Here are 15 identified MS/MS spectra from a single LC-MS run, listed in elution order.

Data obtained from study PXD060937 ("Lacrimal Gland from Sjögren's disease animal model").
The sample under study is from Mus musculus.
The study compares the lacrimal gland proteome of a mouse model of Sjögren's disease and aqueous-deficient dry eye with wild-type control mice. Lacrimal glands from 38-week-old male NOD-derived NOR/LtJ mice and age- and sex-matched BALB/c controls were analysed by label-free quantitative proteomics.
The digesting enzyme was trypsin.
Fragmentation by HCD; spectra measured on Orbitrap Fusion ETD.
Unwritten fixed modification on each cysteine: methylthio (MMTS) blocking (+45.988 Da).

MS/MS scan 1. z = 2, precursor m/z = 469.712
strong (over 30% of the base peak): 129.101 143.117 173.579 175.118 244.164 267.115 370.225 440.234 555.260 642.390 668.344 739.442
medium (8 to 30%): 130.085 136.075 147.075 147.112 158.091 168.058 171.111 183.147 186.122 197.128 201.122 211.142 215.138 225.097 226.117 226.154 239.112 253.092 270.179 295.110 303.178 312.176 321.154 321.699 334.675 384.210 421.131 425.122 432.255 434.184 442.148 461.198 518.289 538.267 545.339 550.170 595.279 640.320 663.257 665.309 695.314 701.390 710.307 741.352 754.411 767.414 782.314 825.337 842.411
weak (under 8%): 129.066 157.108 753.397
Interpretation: RCDELTR 90%
What each peak is: 175.118 is y(1), 518.289 is y(4), 782.314 is y(6), 421.131 is b(3), 550.170 is b(4), 663.257 is b(5), 157.108 is y(1)-H2O, 158.091 is y(1)-NH3, 461.198 is precursor-NH3++

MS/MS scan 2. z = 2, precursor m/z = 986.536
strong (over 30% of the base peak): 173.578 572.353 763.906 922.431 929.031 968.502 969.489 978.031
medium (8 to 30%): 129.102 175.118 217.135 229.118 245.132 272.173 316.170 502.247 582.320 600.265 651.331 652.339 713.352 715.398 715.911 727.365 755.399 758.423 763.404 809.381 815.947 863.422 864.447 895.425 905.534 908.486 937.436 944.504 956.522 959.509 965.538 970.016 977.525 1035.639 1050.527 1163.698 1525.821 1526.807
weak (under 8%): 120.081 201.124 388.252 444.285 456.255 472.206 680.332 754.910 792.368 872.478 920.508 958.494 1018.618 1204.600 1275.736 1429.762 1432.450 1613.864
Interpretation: DLISNHEQLPILGNRPR 99%
What each peak is: 175.118 is y(1), 272.173 is y(2), 1035.639 is y(9), 1163.698 is y(10), 715.398 is y(12)++, 815.947 is y(14)++, 872.478 is y(15)++, 929.031 is y(16)++, 229.118 is b(2), 680.332 is b(6), 809.381 is b(7), 937.436 is b(8), 1050.527 is b(9), 582.320 is y(5)-NH3, 905.534 is y(8)-NH3, 1018.618 is y(9)-NH3, 1275.736 is y(11)-NH3, 1525.821 is y(13)-H2O, 1613.864 is y(14)-NH3, 920.508 is y(16)-NH3++, 792.368 is b(7)-NH3, 1526.807 is b(14)-H2O, 763.906 is b(14)-H2O++, 201.124 is a(2), 652.339 is a(6), 977.525 is precursor-H2O++, 978.031 is precursor-NH3++

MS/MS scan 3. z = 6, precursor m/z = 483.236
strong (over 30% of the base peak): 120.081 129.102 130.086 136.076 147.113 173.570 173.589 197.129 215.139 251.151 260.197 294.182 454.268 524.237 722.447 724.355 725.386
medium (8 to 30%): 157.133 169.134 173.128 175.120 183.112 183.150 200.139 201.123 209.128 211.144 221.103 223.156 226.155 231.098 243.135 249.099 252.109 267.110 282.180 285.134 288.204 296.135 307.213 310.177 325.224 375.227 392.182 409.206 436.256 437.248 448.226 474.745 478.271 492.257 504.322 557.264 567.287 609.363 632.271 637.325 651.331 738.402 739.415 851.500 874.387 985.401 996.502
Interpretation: KPVELGTHLQDYHIHGFDHNFCLK 90%
What each peak is: 147.113 is y(1), 260.197 is y(2), 632.271 is y(10)++, 226.155 is b(2), 325.224 is b(3), 454.268 is b(4), 129.102 is y(1)-H2O, 130.086 is y(1)-NH3, 209.128 is b(2)-NH3, 307.213 is b(3)-H2O, 436.256 is b(4)-H2O, 724.355 is precursor++++, 296.135 is GTH internal, 120.081 is imm. F, 136.076 is imm. Y

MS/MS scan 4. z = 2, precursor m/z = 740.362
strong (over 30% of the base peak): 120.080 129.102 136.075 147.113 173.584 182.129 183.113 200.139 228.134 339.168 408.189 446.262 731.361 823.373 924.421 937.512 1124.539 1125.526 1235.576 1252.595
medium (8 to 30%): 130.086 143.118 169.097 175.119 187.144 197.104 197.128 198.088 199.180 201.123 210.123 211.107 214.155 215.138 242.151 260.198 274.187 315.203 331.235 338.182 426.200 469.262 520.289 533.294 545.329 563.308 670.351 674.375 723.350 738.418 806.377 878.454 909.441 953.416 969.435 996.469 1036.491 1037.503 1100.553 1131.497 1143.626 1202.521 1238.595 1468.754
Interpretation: QVQSLTCEVDALK 99%
What each peak is: 147.113 is y(1), 260.198 is y(2), 331.235 is y(3), 446.262 is y(4), 545.329 is y(5), 674.375 is y(6), 823.373 is y(7), 924.421 is y(8), 1037.503 is y(9), 1124.539 is y(10), 1252.595 is y(11), 228.134 is b(2), 129.102 is y(1)-H2O, 130.086 is y(1)-NH3, 1235.576 is y(11)-NH3, 210.123 is b(2)-H2O, 211.107 is b(2)-NH3, 338.182 is b(3)-H2O, 339.168 is b(3)-NH3, 426.200 is b(4)-NH3, 1202.521 is b(11)-H2O, 200.139 is a(2), 731.361 is precursor-H2O++, 183.113 is SL-H2O internal, 187.144 is LT-CO internal, 197.128 is LT-H2O internal, 201.123 is SL internal, 215.138 is LT internal

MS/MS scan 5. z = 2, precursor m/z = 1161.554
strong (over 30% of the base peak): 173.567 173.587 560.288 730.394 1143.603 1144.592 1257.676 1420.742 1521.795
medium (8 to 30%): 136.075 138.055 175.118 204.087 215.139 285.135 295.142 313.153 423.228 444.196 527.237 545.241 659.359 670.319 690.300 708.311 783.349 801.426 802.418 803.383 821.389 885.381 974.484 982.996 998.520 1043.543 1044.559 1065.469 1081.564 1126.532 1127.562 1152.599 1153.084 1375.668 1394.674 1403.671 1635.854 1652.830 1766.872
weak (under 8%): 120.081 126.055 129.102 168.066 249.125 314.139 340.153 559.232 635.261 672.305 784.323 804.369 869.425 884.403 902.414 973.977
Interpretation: ELDPTNMTYITNQAAVHFEK 99%
What each peak is: 423.228 is y(3), 560.288 is y(4), 659.359 is y(5), 730.394 is y(6), 801.426 is y(7), 1043.543 is y(9), 1144.592 is y(10), 1257.676 is y(11), 1420.742 is y(12), 1521.795 is y(13), 1652.830 is y(14), 1766.872 is y(15), 982.996 is y(17)++, 670.319 is b(6), 902.414 is b(8), 1065.469 is b(9), 129.102 is y(1)-H2O, 1127.562 is y(10)-NH3, 973.977 is y(17)-H2O++, 974.484 is y(17)-NH3++, 340.153 is b(3)-H2O, 783.349 is b(7)-H2O, 784.323 is b(7)-NH3, 884.403 is b(8)-H2O, 885.381 is b(8)-NH3, 215.139 is a(2), 295.142 is PTN-H2O internal, 313.153 is PTN internal, 314.139 is DPT internal, 444.196 is PTNM internal, 545.241 is PTNMT internal, 708.311 is PTNMTY internal, 120.081 is imm. F, 136.075 is imm. Y

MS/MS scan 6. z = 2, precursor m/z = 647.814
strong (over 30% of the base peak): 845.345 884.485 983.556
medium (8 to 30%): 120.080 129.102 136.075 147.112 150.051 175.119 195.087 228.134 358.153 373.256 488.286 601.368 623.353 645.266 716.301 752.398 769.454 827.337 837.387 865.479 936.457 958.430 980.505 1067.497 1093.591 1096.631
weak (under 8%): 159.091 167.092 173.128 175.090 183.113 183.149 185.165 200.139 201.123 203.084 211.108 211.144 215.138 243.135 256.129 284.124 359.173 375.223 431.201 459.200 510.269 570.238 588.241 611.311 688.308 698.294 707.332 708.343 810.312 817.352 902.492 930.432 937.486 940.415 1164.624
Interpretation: LNMVEACLLDK 90%
What each peak is: 147.112 is y(1), 375.223 is y(3), 708.343 is y(6), 837.387 is y(7), 936.457 is y(8), 1067.497 is y(9), 228.134 is b(2), 359.173 is b(3), 129.102 is y(1)-H2O, 211.108 is b(2)-NH3, 200.139 is a(2)
Probable co-eluting peptide: MALDIEIATYR (2+, m/z 648.34): 175.119 is y(1), 203.084 is b(2), 510.269 is y(4), 623.353 is y(5), 752.398 is y(6), 865.479 is y(7), 980.505 is y(8), 1093.591 is y(9), 1164.624 is y(10)

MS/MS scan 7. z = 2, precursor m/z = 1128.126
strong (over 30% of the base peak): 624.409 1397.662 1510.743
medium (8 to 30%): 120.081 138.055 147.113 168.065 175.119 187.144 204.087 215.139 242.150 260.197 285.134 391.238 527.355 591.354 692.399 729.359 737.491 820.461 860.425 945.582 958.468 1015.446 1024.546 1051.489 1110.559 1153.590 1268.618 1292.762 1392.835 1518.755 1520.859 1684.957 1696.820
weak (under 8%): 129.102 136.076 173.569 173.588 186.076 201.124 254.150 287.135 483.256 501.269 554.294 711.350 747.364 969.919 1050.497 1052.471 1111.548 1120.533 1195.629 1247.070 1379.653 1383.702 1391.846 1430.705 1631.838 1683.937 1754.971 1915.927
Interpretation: TISQAAYEVSFLAHIPPLGLK 99%
What each peak is: 147.113 is y(1), 260.197 is y(2), 527.355 is y(5), 624.409 is y(6), 737.491 is y(7), 945.582 is y(9), 1292.762 is y(12), 1391.846 is y(13), 1520.859 is y(14), 1683.937 is y(15), 1754.971 is y(16), 215.139 is b(2), 501.269 is b(5), 1050.497 is b(10), 1518.755 is b(14), 1631.838 is b(15), 129.102 is y(1)-H2O, 483.256 is b(5)-H2O, 554.294 is b(6)-H2O, 187.144 is a(2), 287.135 is SQA internal, 120.081 is imm. F, 136.076 is imm. Y
Probable co-eluting peptide: LSATSTWLEDEGFGATTVMLK (2+, m/z 1129.06): 201.124 is b(2), 391.238 is y(3), 591.354 is y(5), 692.399 is y(6), 747.364 is b(7), 820.461 is y(8), 1024.546 is y(10), 1153.590 is y(11), 1268.618 is y(12), 1397.662 is y(13), 1510.743 is y(14), 1696.820 is y(15)

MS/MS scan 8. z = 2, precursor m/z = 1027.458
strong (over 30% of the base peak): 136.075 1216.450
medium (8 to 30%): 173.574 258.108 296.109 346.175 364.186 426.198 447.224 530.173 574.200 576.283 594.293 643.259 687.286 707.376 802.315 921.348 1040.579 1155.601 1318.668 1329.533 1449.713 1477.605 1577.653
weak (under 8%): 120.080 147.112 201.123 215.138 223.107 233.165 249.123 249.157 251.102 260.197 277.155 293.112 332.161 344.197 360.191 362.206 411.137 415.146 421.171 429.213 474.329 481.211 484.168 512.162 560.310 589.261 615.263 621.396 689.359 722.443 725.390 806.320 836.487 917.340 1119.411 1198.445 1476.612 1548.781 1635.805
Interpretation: LSYLTFIPSDDDIYDCK 99%
What each peak is: 147.112 is y(1), 296.109 is y(2), 411.137 is y(3), 574.200 is y(4), 687.286 is y(5), 802.315 is y(6), 917.340 is y(7), 1119.411 is y(9), 1216.450 is y(10), 1329.533 is y(11), 1476.612 is y(12), 1577.653 is y(13), 201.123 is b(2), 364.186 is b(3), 725.390 is b(6), 1198.445 is y(10)-H2O, 346.175 is b(3)-H2O, 560.310 is b(5)-H2O, 707.376 is b(6)-H2O, 215.138 is LT internal, 223.107 is SY-CO internal, 249.123 is TF internal, 249.157 is YL-CO internal, 251.102 is SY internal, 277.155 is YL internal, 344.197 is LTF-H2O internal, 362.206 is LTF internal, 415.146 is PSDD internal, 530.173 is PSDDD internal, 643.259 is PSDDDI internal, 120.080 is imm. F, 136.075 is imm. Y, 1477.605 is y(12) 13C

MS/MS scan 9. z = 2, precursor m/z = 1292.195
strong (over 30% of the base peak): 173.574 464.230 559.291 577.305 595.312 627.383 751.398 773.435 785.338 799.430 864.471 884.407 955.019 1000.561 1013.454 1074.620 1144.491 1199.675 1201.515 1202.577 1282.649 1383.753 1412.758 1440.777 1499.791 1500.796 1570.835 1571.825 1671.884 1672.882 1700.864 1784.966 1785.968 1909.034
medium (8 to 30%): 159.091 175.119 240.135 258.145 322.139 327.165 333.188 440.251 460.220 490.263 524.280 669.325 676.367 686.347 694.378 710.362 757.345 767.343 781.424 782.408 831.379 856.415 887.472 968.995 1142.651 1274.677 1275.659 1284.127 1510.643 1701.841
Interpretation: SVASIGGNIITASPISDLNPVLMASR 99%
What each peak is: 175.119 is y(1), 333.188 is y(3), 464.230 is y(4), 577.305 is y(5), 773.435 is y(7), 887.472 is y(8), 1000.561 is y(9), 1412.758 is y(13), 1499.791 is y(14), 1570.835 is y(15), 1671.884 is y(16), 1784.966 is y(17), 258.145 is b(3), 686.347 is b(8), 799.430 is b(9), 240.135 is b(3)-H2O, 327.165 is b(4)-H2O, 440.251 is b(5)-H2O, 669.325 is b(8)-NH3, 781.424 is b(9)-H2O, 782.408 is b(9)-NH3, 1500.796 is y(14) 13C, 1571.825 is y(15) 13C, 1672.882 is y(16) 13C, 1785.968 is y(17) 13C

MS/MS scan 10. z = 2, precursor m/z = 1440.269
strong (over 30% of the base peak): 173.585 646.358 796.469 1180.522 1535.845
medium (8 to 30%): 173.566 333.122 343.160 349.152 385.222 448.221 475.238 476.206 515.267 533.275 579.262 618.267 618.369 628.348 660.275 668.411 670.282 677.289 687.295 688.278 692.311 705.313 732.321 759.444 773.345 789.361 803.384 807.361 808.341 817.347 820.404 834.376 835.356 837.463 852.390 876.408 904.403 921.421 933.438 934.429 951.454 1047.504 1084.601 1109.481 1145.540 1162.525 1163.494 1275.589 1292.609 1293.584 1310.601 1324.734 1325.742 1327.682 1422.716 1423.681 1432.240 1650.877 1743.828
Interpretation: IIGFGSALLEEVDPNPANFVGAGIIHTK 90%
What each peak is: 385.222 is y(3), 668.411 is y(6), 796.469 is y(8), 1324.734 is y(13), 1535.845 is y(15), 1650.877 is y(16), 646.358 is b(7), 759.444 is b(8), 628.348 is b(7)-H2O, 349.152 is GFGS internal, 1325.742 is y(13) 13C

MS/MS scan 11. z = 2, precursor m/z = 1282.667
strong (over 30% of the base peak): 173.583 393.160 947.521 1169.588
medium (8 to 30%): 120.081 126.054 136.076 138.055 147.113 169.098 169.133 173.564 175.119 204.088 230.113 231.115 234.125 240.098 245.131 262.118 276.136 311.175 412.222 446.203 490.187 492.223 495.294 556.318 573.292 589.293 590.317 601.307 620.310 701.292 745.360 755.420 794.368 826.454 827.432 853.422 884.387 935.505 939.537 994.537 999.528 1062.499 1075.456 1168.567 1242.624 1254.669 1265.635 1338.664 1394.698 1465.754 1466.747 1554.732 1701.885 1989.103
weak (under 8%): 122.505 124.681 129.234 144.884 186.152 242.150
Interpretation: NFMVPVGGAIIAGFNEPFIQDISK 90%
What each peak is: 147.113 is y(1), 590.317 is y(5), 947.521 is y(8), 1394.698 is y(12), 262.118 is b(2), 393.160 is b(3), 492.223 is b(4), 573.292 is y(5)-NH3, 234.125 is a(2), 242.150 is GAI internal, 276.136 is AGF internal, 311.175 is PVGG internal, 495.294 is PVGGAI internal, 120.081 is imm. F

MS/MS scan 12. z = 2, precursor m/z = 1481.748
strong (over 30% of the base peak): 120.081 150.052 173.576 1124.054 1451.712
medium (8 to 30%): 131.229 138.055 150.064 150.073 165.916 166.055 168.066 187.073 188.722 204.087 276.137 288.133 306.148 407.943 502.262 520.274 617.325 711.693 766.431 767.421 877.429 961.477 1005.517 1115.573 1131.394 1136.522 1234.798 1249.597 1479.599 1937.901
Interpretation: ASFITPVPGGVGPMTVAMLMQSTVESAQR 90%
What each peak is: 877.429 is y(8), 1136.522 is y(10), 1249.597 is y(11), 1451.712 is y(13), 1124.054 is y(22)++, 306.148 is b(3), 520.274 is b(5), 617.325 is b(6), 288.133 is b(3)-H2O, 502.262 is b(5)-H2O, 120.081 is imm. F

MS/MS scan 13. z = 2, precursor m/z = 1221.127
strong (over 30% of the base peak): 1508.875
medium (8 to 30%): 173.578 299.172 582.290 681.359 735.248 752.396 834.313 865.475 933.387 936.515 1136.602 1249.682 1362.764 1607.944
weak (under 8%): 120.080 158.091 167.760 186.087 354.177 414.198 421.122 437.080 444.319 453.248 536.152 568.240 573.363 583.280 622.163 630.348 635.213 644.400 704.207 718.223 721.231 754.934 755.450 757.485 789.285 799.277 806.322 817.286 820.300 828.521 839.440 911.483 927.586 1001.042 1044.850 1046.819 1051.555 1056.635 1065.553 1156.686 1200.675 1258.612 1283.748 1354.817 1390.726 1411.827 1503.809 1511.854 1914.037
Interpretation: NAIDDGCVVPGAGAVEVALAEALIK 99%
What each peak is: 444.319 is y(4), 573.363 is y(5), 644.400 is y(6), 757.485 is y(7), 828.521 is y(8), 927.586 is y(9), 1056.635 is y(10), 1283.748 is y(13), 1354.817 is y(14), 1411.827 is y(15), 1508.875 is y(16), 754.934 is y(16)++, 1607.944 is y(17), 186.087 is b(2), 299.172 is b(3), 414.198 is b(4), 735.248 is b(7), 834.313 is b(8), 933.387 is b(9), 568.240 is b(6)-H2O, 718.223 is b(7)-NH3, 817.286 is b(8)-NH3, 158.091 is a(2), 806.322 is a(8), 354.177 is PGAGA internal, 421.122 is DGCV internal, 437.080 is DDGC internal, 453.248 is PGAGAV internal

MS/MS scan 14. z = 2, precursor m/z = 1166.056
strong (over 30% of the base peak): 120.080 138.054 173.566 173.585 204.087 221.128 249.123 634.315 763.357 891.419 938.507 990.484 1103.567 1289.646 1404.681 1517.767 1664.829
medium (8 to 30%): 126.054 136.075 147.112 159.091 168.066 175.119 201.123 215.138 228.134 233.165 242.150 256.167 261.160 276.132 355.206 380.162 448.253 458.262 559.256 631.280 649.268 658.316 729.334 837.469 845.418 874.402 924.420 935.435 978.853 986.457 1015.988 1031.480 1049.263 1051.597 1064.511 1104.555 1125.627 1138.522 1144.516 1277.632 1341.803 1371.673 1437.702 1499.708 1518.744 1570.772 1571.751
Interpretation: TFMASEFLDWLVQEGEATTR 99%
What each peak is: 175.119 is y(1), 448.253 is y(4), 634.315 is y(6), 763.357 is y(7), 891.419 is y(8), 990.484 is y(9), 1103.567 is y(10), 1289.646 is y(11), 1404.681 is y(12), 1517.767 is y(13), 1664.829 is y(14), 249.123 is b(2), 380.162 is b(3), 649.268 is b(6)-H2O, 221.128 is a(2), 228.134 is VQ internal, 233.165 is FL-CO internal, 261.160 is FL internal, 120.080 is imm. F, 159.091 is imm. W

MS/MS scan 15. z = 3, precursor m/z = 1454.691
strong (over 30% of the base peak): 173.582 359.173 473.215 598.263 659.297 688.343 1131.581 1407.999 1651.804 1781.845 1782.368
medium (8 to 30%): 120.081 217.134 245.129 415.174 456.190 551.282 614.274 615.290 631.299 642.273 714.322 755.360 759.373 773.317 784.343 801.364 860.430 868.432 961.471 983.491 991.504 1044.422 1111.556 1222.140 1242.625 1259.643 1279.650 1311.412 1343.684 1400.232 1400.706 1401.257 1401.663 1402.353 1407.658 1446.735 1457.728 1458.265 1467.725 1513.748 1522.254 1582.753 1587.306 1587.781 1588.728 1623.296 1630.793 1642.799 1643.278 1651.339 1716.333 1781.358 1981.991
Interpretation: AAPFNNWMEGAMEDLQDTFIVHTIEEIQGLTTAHEQFK 90%
What each peak is: 551.282 is y(4), 688.343 is y(5), 759.373 is y(6), 860.430 is y(7), 961.471 is y(8), 1131.581 is y(10), 1259.643 is y(11), 1630.793 is y(14), 1981.991 is y(17), 991.504 is y(17)++, 1587.306 is y(27)++, 1781.358 is y(31)++, 615.290 is b(6), 801.364 is b(7), 1242.625 is y(11)-NH3, 1642.799 is y(29)-NH3++, 598.263 is b(6)-NH3, 784.343 is b(7)-NH3, 1044.422 is b(9)-NH3, 359.173 is PFN internal, 415.174 is NNW internal, 473.215 is PFNN internal, 659.297 is PFNNW internal, 120.081 is imm. F, 1781.845 is y(31)++ 13C